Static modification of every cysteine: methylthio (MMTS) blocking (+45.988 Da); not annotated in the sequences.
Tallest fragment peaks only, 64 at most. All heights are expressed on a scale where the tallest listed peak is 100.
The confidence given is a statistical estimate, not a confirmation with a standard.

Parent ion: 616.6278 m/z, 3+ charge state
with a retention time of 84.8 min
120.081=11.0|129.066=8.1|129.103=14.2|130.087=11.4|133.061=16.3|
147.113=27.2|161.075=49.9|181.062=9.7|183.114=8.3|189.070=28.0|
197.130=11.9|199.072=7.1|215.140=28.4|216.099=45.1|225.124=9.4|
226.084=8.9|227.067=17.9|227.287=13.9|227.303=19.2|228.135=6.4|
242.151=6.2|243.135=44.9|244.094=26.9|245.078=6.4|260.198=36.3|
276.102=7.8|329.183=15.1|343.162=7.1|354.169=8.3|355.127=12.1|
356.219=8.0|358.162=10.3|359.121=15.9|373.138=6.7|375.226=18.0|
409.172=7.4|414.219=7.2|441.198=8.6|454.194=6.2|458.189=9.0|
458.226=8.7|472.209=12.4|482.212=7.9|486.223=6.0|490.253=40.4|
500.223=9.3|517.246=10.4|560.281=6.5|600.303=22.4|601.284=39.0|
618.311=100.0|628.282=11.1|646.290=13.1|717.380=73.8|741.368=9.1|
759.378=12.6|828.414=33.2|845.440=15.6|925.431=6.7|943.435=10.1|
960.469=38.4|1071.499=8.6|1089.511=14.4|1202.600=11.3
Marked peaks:
y5 618.311
y6 717.380
a2 161.075
int. SQ 216.099
int. LE 243.135
y4 490.253
y5-NH3 601.284
y8 960.469
y2 260.198
y7-NH3 828.414
int. LE-CO 215.140
b2 189.070
y1 147.113
int. DQ 244.094
y5-H2O 600.303
y3 375.226
int. ED-H2O 227.067
int. QDD 359.121
y7 845.440
int. SQL 329.183
y9 1089.511
y1-H2O 129.103
b6 646.290
b7 759.378
int. EDQV 472.209
int. EDQ-H2O 355.127
y1-NH3 130.087
y10 1202.600
b6-H2O 628.282
b5 517.246
int. LED 358.162
y8-NH3 943.435
int. LE-H2O 225.124
b5-NH3 500.223
b7-H2O 741.368
int. VQDD 458.189
int. SQLE 458.226
y9-H2O 1071.499
int. LEL 356.219
b3 276.102
y7-H2O²⁺ 414.219
int. DQV 343.162
int. EDQ 373.138
int. QV 228.135
int. ED 245.078
int. QL 242.151
int. LEDQ 486.223
Best candidate: GMSQLELEDQVQDDLK - 99%
PTMs: none | Formula: C76H126N20O31S | Calculated monoisotopic mass: 1846.8619 Da | Mass error: -0.2 ppm | Intensity explained: 85% | Cleavages seen: 13 of 15 | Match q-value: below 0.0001 | Order taken from the database: G1-M2, Q4-L5

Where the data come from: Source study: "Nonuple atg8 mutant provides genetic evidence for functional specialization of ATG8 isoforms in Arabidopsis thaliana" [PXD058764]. In terms of species, the sample is from Arabidopsis thaliana. Recorded for this sample: strain: Col-0; material: seedlings, 7-day-old; extract: streptavidin pull-down of biotinylated proteins, on-bead trypsin digest. Protein cleavage by trypsin. The peptide ions were fragmented by HCD; the mass spectrometer was Orbitrap Exploris 480.